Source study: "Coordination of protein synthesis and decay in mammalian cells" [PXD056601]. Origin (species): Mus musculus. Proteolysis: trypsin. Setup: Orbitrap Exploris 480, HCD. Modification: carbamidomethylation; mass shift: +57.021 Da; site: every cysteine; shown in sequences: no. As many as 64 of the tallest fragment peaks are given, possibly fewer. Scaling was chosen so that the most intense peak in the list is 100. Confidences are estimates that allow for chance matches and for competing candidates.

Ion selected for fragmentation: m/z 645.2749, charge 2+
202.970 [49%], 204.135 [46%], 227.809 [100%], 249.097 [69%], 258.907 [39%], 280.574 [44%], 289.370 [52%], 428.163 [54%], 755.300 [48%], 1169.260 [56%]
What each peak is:
204.135 → y2
249.097 → b2-NH3
Assignment: QHESQAM(ox)EEGK - 60%
Precursor neutral mass: 1288.535 Da